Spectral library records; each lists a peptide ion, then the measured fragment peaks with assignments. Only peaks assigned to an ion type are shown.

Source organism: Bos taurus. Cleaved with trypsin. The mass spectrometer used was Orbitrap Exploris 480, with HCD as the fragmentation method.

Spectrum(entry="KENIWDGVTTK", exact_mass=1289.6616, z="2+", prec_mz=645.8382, ions={129.102: (999, "y1-H2O+"), 130.086: (166, "y1-NH3+"), 147.113: (326, "y1+"), 159.092: (50, "Imm-W"), 230.150: (74, "a2+"), 240.134: (269, "b2-H2O+"), 241.118: (49, "b2-NH3+"), 248.161: (191, "y2+"), 258.144: (147, "b2+"), 349.208: (250, "y3+"), 355.160: (176, "b3-NH3+"), 357.179: (35, "internal ENI"), 372.189: (78, "b3+"), 457.276: (149, "a4+"), 468.244: (58, "b4-NH3+"), 485.272: (100, "b4+"), 505.298: (274, "y5+"), 620.326: (197, "y6+"), 636.835: (48, "p-H2O++"), 637.328: (123, "p-NH3++"), 671.353: (36, "b5+"), 786.379: (110, "b6+"), 788.393: (39, "y7-H2O+"), 806.404: (473, "y7+"), 843.396: (82, "b7+"), 914.473: (45, "a8+"), 919.488: (122, "y8+"), 942.468: (117, "b8+"), 1015.523: (37, "y9-H2O+"), 1016.511: (48, "y9-NH3+"), 1025.504: (57, "b9-H2O+"), 1033.531: (293, "y9+"), 1043.519: (58, "b9+"), 1144.564: (55, "b10+"), 1162.574: (236, "y10+")})
Confidence: 99%

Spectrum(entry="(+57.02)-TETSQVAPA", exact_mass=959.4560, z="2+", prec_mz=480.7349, ions={159.076: (78, "b1+"), 169.097: (73, "y2-H2O+"), 187.107: (999, "y2+"), 240.134: (93, "y3-H2O+"), 258.145: (77, "y3+"), 260.124: (55, "a2+"), 270.108: (35, "b2-H2O+"), 288.118: (156, "b2+"), 389.166: (95, "b3+"), 458.185: (37, "b4-H2O+"), 586.245: (97, "b5-H2O+"), 604.258: (94, "b5+"), 703.327: (39, "b6+")})
Confidence: 85%